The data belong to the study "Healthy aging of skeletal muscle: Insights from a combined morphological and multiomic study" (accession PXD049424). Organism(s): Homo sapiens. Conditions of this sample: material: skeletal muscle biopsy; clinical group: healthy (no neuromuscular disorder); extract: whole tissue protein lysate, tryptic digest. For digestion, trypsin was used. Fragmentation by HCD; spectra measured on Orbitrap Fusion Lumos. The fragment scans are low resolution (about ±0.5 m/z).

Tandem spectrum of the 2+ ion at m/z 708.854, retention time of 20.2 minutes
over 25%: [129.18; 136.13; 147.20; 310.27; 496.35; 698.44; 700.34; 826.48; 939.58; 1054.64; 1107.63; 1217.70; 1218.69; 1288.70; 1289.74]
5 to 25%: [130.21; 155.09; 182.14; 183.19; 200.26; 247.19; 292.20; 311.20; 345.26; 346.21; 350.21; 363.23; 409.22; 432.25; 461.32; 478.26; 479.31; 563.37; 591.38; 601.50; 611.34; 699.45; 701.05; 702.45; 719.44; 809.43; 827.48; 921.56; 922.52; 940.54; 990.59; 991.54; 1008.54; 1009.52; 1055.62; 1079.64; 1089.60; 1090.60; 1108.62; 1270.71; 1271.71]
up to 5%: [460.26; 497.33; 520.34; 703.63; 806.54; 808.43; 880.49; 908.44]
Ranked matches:
* KAYDLQSDSVYK (99%)
Matched intensity: 86%
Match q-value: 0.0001
Species: Homo sapiens
Neutral mass: 1415.693 Da
Peak labels: y1-H2O+ = 129.18 | y10+ = 1217.70 | y2+ = 310.27 | y11+ = 1288.70 | b10+ = 1107.63 | y8+ = 939.58 | imm. Y = 136.13 | y4+ = 496.35 | y9+ = 1054.64 | y1+ = 147.20 | y10+ isotope = 1218.69 | y7+ = 826.48 | y6+ = 698.44 | y11+ isotope = 1289.74 | b9+ = 1008.54 | b4+ = 478.26 | b8+ = 921.56 | b2+ = 200.26 | y9+ isotope = 1055.62 | b10-H2O+ = 1089.60 | b11+ = 1270.71 | b10+ isotope = 1108.62 | y8+ isotope = 940.54 | b9-H2O+ = 990.59 | b5+ = 591.38 | b3+ = 363.23 | y7-NH3+ = 809.43 | y6+ isotope = 699.45 | y2-H2O+ = 292.20 | b9+ isotope = 1009.52 | a10+ = 1079.64 | b6+ = 719.44 | b6-NH3+ = 702.45 | y7+ isotope = 827.48 | b2-H2O+ = 182.14 | b3-H2O+ = 345.26 | y5+ = 611.34 | b4-NH3+ = 461.32 | a5+ = 563.37 | y3+ = 409.22 | y4+ isotope = 497.33 | b4-H2O+ = 460.26 | y7-H2O+ = 808.43 | b7+ = 806.54 | b6-NH3+ isotope = 703.63